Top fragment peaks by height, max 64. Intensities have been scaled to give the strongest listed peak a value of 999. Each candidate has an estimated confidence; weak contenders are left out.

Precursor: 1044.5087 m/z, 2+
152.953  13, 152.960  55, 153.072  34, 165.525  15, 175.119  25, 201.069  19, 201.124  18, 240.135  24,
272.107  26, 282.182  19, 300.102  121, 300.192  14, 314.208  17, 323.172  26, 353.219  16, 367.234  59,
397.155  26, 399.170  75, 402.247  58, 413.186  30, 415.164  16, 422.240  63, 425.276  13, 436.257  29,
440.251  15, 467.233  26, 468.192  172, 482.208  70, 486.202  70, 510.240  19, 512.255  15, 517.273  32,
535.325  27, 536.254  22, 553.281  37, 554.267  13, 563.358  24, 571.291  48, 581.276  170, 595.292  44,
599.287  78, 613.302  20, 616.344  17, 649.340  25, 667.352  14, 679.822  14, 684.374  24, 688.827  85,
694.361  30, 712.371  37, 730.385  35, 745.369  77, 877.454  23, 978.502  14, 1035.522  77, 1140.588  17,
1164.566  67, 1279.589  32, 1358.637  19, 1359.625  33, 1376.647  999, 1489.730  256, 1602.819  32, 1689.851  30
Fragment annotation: 175.119: y1 | 201.124: internal SI | 272.107: a2 | 282.182: internal VSI-H2O | 300.102: b2 | 300.192: internal VSI | 314.208: internal SIL | 397.155: internal C[+125.0477]VS-H2O | 399.170: b3 | 402.247: y3 | 415.164: internal C[+125.0477]VS | 468.192: b4-H2O | 486.202: b4 | 517.273: y4 | 571.291: a5 | 581.276: b5-H2O | 599.287: b5 | 616.344: y5 | 679.822: y12-H2O++ | 684.374: a6 | 688.827: y12++ | 694.361: b6-H2O | 712.371: b6 | 730.385: y6 | 745.369: y13++ | 877.454: y7 | 978.502: y8 | 1035.522: y9 | 1164.566: y10 | 1279.589: y11 | 1358.637: b12 | 1359.625: y12-NH3 | 1376.647: y12 | 1489.730: y13 | 1602.819: y14 | 1689.851: y15
Candidate: AC[+125.0477]VSILPDEGTFNVDNIR (near certain, 99%)
Mods: N-ethylmaleimide on C2; Calculated monoisotopic mass: 2086.9994 Da; Share of listed intensity explained: 79%; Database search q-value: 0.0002; Protein match: T-complex protein 1 subunit theta (CCT8, Q7K3J0); Position in protein: 186-203; Species: Drosophila melanogaster; Measured neutral mass: 2087.003 Da

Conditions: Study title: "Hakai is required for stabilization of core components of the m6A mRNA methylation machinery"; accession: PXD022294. This one is from Drosophila melanogaster. The sample: strain: S2R+; material: cells; silac mix: Hakai knockdown (heavy) vs lacZ control knockdown (light), forward. The digest was prepared with trypsin. The measurements used Q Exactive Plus as the mass spectrometer and HCD for fragmentation.